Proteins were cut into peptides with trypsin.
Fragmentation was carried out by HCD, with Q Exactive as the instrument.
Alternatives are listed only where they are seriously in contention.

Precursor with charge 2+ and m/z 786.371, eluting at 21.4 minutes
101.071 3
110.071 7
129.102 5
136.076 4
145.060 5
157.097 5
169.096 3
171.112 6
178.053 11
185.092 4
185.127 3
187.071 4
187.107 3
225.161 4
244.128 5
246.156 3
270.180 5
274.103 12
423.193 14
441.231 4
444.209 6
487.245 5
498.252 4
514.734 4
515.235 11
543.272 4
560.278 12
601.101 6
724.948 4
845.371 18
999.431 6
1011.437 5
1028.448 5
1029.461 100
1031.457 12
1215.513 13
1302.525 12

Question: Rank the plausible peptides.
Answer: LGVSGEPSPC[Carbamidomethyl]TSTNR[Label:13C(6)15N(4)], probability 99%

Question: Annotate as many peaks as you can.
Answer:
* 129.102 = internal GV-28
* 145.060 = internal SG
* 157.097 = internal GV
* 169.096 = internal VS-18
* 171.112 = b2
* 185.092 = internal PS
* 185.127 = y1
* 187.071 = internal GE
* 187.107 = internal VS
* 244.128 = internal GVS
* 270.180 = b3
* 274.103 = internal SGE
* 423.193 = y7^2
* 487.245 = y4
* 515.235 = y9^2
* 543.272 = b6
* 845.371 = y7
* 1029.461 = y9
* 1215.513 = y11

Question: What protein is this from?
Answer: Myb/SANT-like DNA-binding domain-containing protein 7 (MSANTD7, A0A1W2PQ72), residues 218 to 232.

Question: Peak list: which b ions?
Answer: b2, b3 and b6.